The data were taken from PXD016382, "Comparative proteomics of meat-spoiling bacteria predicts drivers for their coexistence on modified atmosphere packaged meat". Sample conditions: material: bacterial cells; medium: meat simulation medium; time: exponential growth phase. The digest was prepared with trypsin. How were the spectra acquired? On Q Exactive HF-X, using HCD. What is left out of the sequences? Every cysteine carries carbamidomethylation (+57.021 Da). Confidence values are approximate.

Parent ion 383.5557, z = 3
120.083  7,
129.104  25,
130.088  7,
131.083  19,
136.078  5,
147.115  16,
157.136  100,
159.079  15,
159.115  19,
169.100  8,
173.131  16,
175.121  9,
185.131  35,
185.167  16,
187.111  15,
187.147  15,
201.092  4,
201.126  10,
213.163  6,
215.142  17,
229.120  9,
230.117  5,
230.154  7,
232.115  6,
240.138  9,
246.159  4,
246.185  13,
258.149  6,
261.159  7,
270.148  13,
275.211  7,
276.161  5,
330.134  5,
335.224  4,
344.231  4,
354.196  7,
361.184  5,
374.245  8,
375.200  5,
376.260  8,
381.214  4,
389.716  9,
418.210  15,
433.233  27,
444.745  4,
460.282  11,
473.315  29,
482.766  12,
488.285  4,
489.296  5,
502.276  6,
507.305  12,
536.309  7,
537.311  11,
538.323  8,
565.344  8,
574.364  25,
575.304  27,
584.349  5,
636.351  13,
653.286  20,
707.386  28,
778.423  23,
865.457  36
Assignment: ALVSAAEMTKK (confidence 0.99)
Modifications: none
Chemical formula: C49H89N13O16S
Calculated mass: 1147.6271 Da
Precursor mass error: +15.8 ppm
Bonds covered: 9 of 10
Source protein: Class II fructose-bisphosphate aldolase (RAK27_14945, A0AAW9KCY8)
Position in protein: 2-12
Organism: Carnobacterium maltaromaticum
Measured neutral mass: 1147.645 Da
Residues whose order the peaks leave open: A1-L2
Marked peaks:
147.12	y1 +K
275.21	y2 +K
376.26	y3 +T
507.31	y4 +M
636.35	y5 +E
707.39	y6 +A
354.20	y6^2
778.42	y7 +A
389.72	y7^2
865.46	y8 +S
433.23	y8^2
482.77	y9^2 +V
185.13	b2 +AL
129.10	y1-H2O
130.09	y1-NH3
489.30	y4-H2O
157.14	a2
230.12	int SAA
240.14	int VSA-H2O
258.15	int VSA